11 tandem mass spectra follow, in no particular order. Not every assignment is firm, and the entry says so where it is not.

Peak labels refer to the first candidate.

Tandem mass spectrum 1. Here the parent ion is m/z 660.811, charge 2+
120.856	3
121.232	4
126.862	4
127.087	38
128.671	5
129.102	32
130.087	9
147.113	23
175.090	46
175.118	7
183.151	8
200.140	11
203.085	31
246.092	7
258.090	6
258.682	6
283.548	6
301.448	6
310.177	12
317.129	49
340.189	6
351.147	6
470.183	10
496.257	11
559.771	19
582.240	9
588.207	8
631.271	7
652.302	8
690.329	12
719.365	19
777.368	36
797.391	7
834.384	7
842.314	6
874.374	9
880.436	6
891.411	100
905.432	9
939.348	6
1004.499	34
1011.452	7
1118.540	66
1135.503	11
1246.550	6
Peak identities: y1 (147.113), y2 (310.177), y3 (496.257), y5 (690.329), y6 (777.368), y7 (891.411), y8 (1004.499), y9 (1118.540), y9++ (559.771), b2 (203.085), b3 (317.129), b9 (1011.452), y1-H2O (129.102), y1-NH3 (130.087), y7-NH3 (874.374), a2 (175.090), parent-NH3++ (652.302), int(MN) (246.092)
ID: AMNLNSGHWYK - 0.99
Modifications: none; Calculated mass: 1319.6081 Da; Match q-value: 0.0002; Measured neutral mass: 1319.607 Da

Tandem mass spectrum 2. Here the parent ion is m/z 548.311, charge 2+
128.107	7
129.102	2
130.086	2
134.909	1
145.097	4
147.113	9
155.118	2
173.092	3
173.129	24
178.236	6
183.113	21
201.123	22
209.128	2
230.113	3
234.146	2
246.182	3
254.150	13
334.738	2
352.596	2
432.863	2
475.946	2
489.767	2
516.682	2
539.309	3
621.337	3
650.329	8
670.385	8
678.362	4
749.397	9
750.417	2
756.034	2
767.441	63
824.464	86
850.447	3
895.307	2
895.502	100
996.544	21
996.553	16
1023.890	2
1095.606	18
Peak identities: y1 (147.113), y2 (246.182), y6 (670.385), y7 (767.441), y8 (824.464), y9 (895.502), y10 (996.544), b2 (201.123), b9 (850.447), y1-H2O (129.102), y1-NH3 (130.086), y7-NH3 (750.417), b2-H2O (183.113), b3-H2O (254.150), a2 (173.129), parent-H2O++ (539.309), int(TA-CO) (145.097), int(TA) (173.092), int(TAG) (230.113), int(PSSHLV) (621.337)
ID: VTAGPSSHLVK - 0.99
Modifications: none; Calculated mass: 1094.6084 Da; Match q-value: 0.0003; Measured neutral mass: 1094.607 Da

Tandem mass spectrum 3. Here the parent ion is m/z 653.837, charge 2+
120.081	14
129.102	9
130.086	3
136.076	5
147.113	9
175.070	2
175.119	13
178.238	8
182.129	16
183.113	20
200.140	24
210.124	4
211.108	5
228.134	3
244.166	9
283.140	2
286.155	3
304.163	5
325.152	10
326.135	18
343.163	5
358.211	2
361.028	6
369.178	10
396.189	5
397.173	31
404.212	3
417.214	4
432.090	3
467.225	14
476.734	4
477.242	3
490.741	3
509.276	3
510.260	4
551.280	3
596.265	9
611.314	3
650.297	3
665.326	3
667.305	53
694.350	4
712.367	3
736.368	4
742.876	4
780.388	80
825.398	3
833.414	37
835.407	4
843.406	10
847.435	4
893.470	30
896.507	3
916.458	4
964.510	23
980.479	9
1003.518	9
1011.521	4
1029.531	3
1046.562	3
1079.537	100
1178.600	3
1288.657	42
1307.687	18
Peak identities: y1 (175.119), y2 (304.163), y3 (467.225), y4 (596.265), y5 (667.305), y6 (780.388), y7 (893.470), y8 (964.510), y9 (1079.537), y10 (1178.600), b2 (228.134), b3 (343.163), b9 (1003.518), y2-H2O (286.155), b2-H2O (210.124), b2-NH3 (211.108), b3-H2O (325.152), b3-NH3 (326.135), b4-H2O (396.189), b4-NH3 (397.173), b5-H2O (509.276), b5-NH3 (510.260), a2 (200.140), immonium Y (136.076)
ID: QVDALLAEYER - 0.99
Modifications: none; Calculated mass: 1305.6565 Da; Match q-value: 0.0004; Measured neutral mass: 1305.659 Da

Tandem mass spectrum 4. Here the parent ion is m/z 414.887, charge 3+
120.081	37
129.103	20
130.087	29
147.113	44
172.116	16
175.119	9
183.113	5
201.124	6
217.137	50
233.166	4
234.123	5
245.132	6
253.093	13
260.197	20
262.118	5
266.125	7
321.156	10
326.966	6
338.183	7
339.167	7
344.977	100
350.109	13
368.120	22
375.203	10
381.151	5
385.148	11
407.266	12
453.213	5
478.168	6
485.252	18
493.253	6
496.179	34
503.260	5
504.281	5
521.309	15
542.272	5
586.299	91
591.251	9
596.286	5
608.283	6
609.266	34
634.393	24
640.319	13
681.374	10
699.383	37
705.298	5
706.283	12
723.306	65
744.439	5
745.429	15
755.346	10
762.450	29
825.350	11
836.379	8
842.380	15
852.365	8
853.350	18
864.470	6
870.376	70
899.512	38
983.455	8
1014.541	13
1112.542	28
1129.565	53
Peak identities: y1 (147.113), y2 (260.197), y3 (407.266), y4 (521.309), y5 (634.393), y6 (762.450), y7 (899.512), y8 (1014.541), y9 (1129.565), b5 (609.266), b8 (983.455), y1-H2O (129.103), y1-NH3 (130.087), y4-NH3 (504.281), y6-NH3 (745.429), y9-NH3 (1112.542), b5-H2O (591.251), a2 (201.124), int(DDH) (368.120), int(LNF) (375.203), int(DHQ) (381.151), int(HQLN) (493.253), int(DDHQ) (496.179), int(QLNF) (503.260), immonium F (120.081)
ID: LDDHQLNFIK - 0.99
Modifications: none; Calculated mass: 1241.6404 Da; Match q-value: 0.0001; Measured neutral mass: 1241.639 Da

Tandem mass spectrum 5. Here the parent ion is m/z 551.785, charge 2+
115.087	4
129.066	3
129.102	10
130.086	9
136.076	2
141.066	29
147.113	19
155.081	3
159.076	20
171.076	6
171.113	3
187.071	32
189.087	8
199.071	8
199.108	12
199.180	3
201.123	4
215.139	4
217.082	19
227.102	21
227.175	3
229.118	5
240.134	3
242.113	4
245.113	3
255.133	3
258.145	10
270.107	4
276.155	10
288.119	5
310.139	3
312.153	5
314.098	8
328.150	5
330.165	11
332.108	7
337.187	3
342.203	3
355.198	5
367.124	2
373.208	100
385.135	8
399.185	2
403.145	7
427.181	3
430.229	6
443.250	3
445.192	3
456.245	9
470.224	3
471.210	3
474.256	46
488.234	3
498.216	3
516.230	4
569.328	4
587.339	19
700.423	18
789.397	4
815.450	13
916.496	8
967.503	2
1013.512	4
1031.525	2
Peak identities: y1 (147.113), y2 (276.155), y3 (373.208), y4 (474.256), y5 (587.339), y6 (700.423), y7 (815.450), y8 (916.496), y9 (1031.525), b2 (187.071), b3 (288.119), b4 (403.145), b5 (516.230), y1-H2O (129.102), y1-NH3 (130.086), y2-H2O (258.145), y3-H2O (355.198), y4-H2O (456.245), y5-H2O (569.328), y6-NH3++ (342.203), y9-H2O (1013.512), b3-H2O (270.107), b4-H2O (385.135), b5-H2O (498.216), a2 (159.076), a5 (488.234), int(TP-CO) (171.113), int(DT-CO) (189.087), int(DT-H2O) (199.071), int(TP) (199.108), int(LI-CO) (199.180), int(DL-CO) (201.123), int(IT) (215.139), int(DT) (217.082), int(PE) (227.102), int(LI) (227.175), int(DL) (229.118), int(TPE-H2O) (310.139), int(TDL-H2O) (312.153), int(DTD-H2O) (314.098), int(TPE) (328.150), int(TDL) (330.165), int(DTD) (332.108), int(TDLI) (443.250), int(DTDL) (445.192)
ID: ADTDLITPEK - 0.99
Modifications: none; Calculated mass: 1101.5554 Da; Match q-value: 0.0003; Measured neutral mass: 1101.555 Da

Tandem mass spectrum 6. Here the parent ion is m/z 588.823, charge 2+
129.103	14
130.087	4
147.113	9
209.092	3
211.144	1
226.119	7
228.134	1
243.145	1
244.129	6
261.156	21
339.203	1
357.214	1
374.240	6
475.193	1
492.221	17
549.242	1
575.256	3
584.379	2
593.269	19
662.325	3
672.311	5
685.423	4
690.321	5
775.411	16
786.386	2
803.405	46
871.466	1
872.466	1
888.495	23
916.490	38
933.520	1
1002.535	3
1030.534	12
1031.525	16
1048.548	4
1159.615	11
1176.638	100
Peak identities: y1 (147.113), y2 (261.156), y3 (374.240), y5 (584.379), y6 (685.423), b4 (492.221), b5 (593.269), b6 (690.321), b7 (803.405), b8 (916.490), b9 (1030.534), y1-H2O (129.103), y1-NH3 (130.087), y2-H2O (243.145), y2-NH3 (244.129), y3-NH3 (357.214), y9-H2O (1002.535), b4-NH3 (475.193), b5-H2O (575.256), b6-H2O (672.311), b7-NH3 (786.386), a6 (662.325), a7 (775.411), a8 (888.495), parent (1176.638), int(PL) (211.144), int(LN) (228.134)
ID: RGYDTPLLNK - 0.75; RGYDTPILNK - 0.25
Measured neutral mass: 1175.631 Da

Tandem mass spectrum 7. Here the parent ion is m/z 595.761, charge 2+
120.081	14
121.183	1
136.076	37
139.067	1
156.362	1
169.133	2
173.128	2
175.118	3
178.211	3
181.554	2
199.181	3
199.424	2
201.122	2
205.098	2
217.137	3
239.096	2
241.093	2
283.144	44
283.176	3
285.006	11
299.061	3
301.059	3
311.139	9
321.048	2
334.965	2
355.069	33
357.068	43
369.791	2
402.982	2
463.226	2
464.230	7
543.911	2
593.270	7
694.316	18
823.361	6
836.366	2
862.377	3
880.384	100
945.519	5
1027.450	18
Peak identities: y1 (175.118), y4 (464.230), y5 (593.270), y6 (694.316), y7 (823.361), y8 (880.384), y9 (1027.450), b2 (311.139), y8-H2O (862.377), a2 (283.144), int(FG) (205.098), immonium F (120.081), immonium Y (136.076)
ID: YFGETEGTMR - 0.99
Modifications: none; Calculated mass: 1189.5074 Da; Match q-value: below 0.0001; Measured neutral mass: 1189.507 Da

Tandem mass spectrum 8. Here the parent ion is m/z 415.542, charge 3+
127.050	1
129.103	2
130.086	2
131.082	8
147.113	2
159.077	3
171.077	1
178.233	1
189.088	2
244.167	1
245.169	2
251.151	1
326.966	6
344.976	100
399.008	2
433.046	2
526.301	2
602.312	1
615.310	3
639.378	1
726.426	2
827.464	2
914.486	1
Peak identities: y1 (147.113), y4 (526.301), y5 (639.378), y6 (726.426), y7 (827.464), y8 (914.486), b2 (159.077), y1-H2O (129.103), y1-NH3 (130.086), a2 (131.082)
ID: SAGDSTSLHLEK - 0.90
Modifications: none; Calculated mass: 1243.6044 Da; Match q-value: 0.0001; Measured neutral mass: 1243.604 Da

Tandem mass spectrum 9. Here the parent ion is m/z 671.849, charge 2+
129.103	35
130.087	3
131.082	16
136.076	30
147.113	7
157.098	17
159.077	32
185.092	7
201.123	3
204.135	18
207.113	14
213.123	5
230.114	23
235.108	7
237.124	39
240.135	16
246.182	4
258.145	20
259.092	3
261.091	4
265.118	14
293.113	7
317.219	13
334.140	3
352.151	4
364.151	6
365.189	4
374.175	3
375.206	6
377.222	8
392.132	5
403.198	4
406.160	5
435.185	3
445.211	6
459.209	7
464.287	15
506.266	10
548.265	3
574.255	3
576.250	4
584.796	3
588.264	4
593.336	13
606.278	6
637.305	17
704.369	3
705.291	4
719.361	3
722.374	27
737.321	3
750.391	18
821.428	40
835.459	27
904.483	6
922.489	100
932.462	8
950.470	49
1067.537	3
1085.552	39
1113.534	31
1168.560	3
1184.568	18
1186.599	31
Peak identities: y1 (147.113), y2 (204.135), y3 (317.219), y4 (464.287), y5 (593.336), y6 (722.374), y7 (835.459), y8 (922.489), y9 (1085.552), y10 (1186.599), b2 (157.098), b3 (258.145), y1-NH3 (130.087), y6-H2O (704.369), y8-H2O (904.483), y9-H2O (1067.537), y10-H2O++ (584.796), b3-H2O (240.135), b4-H2O (403.198), a2 (129.103), int(VT) (201.123), int(TY-CO) (237.124), int(EE) (259.092), int(TY) (265.118), int(TYS-H2O) (334.140), int(TYS) (352.151), int(EEF) (406.160), int(SLEE) (459.209), immonium Y (136.076)
ID: GVTYSLEEFLGK - 0.99
Modifications: none; Calculated mass: 1341.6816 Da; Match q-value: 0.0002; Measured neutral mass: 1341.683 Da

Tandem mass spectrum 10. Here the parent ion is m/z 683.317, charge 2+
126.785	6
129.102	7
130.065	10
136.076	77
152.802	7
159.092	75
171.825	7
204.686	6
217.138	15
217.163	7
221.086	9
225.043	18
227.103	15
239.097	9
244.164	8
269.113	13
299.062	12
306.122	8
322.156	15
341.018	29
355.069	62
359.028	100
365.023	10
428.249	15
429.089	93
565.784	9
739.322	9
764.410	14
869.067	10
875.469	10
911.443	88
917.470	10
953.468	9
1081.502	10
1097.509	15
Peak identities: y2 (269.113), b7 (764.410), b8 (911.443), b9 (1097.509), immonium Y (136.076), immonium W (159.092)
ID: LNHQGTLM[+15.9949]WYS - 0.90
Modifications: oxidation on M8; Calculated mass: 1364.6183 Da; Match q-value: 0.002; Measured neutral mass: 1364.619 Da

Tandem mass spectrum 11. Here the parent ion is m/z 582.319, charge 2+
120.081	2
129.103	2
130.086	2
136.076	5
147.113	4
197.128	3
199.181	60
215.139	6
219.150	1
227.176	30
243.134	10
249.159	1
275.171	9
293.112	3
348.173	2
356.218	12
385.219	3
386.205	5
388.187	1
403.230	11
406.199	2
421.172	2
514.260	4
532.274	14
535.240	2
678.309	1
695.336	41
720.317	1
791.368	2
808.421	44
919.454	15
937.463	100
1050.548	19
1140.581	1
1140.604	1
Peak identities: y1 (147.113), y3 (275.171), y4 (403.230), y5 (532.274), y6 (695.336), y6++ (348.173), y7 (808.421), y8 (937.463), y9 (1050.548), b2 (227.176), b3 (356.218), y1-H2O (129.103), y1-NH3 (130.086), y4-H2O (385.219), y4-NH3 (386.205), y5-H2O (514.260), y6-NH3 (678.309), y8-H2O (919.454), a2 (199.181), int(LE-CO) (215.139), int(LE) (243.134), int(YE) (293.112), int(ELY-H2O) (388.187), int(ELY) (406.199), int(YEQ) (421.172), int(ELYE) (535.240), immonium Y (136.076)
ID: LLELYEQGAK - 0.99
Modifications: none; Calculated mass: 1162.6234 Da; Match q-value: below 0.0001; Measured neutral mass: 1162.623 Da

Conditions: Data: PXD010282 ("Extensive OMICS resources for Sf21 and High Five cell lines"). The study's record names Spodoptera frugiperda and Trichoplusia ni. The peptides come from proteins digested with trypsin. These are deconvoluted peaks, so an ion of higher charge, the precursor included, can appear at its 1+ m/z.